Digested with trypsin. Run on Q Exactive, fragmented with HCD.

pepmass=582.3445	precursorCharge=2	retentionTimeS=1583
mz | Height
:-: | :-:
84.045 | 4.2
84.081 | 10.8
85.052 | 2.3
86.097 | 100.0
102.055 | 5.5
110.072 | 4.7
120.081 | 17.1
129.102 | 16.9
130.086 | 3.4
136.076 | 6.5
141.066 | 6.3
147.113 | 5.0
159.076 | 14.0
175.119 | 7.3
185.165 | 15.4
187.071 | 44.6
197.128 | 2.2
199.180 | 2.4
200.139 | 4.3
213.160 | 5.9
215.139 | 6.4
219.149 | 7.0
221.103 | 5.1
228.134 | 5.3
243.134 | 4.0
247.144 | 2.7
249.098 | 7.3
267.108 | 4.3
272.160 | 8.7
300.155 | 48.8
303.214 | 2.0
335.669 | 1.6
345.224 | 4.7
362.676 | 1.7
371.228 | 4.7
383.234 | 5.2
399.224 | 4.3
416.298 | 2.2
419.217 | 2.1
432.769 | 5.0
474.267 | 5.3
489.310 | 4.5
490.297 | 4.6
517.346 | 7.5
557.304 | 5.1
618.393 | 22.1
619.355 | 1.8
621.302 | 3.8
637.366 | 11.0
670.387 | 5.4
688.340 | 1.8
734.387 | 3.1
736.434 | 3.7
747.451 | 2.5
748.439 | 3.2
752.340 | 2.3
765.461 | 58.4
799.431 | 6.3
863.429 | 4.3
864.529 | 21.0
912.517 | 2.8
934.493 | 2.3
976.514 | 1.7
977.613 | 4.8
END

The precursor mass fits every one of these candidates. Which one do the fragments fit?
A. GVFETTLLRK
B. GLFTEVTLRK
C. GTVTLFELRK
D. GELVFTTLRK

GELVFTTLRK, choice D. Matched b and y ions: 3 for A, 4 for B, 5 for C and 14 for D.

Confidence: 0.99
Fragment assignments: 84.05 (Imm-E-H2O) | 84.08 (Imm-K-NH3) | 86.10 (Imm-L/I) | 102.06 (Imm-E) | 120.08 (Imm-F) | 129.10 (y(1)-H2O) | 130.09 (y(1)-NH3) | 147.11 (y(1)) | 159.08 (a(2)) | 185.17 (internal LV-CO) | 187.07 (b(2)) | 197.13 (internal TL-H2O) | 213.16 (internal LV) | 215.14 (internal TL) | 219.15 (internal VF-CO) | 243.13 (internal EL) | 247.14 (internal VF) | 272.16 (a(3)) | 300.16 (b(3)) | 303.21 (y(2)) | 371.23 (a(4)) | 383.23 (y(6) 2+) | 399.22 (b(4)) | 416.30 (y(3)) | 432.77 (y(7) 2+) | 489.31 (y(8) 2+) | 517.35 (y(4)) | 618.39 (y(5)) | 747.45 (y(6)-H2O) | 748.44 (y(6)-NH3) | 765.46 (y(6)) | 864.53 (y(7)) | 977.61 (y(8))
Probably co-isolated: EHM(ox)DKLIELM(ox)EGLR/3 at m/z 582.62, with 175.12 (y(1)) | 267.11 (b(2)) | 345.22 (y(3)) | 474.27 (y(4)) | 621.30 (y(5)) | 734.39 (y(6)) | 863.43 (y(7)) | 976.51 (y(8))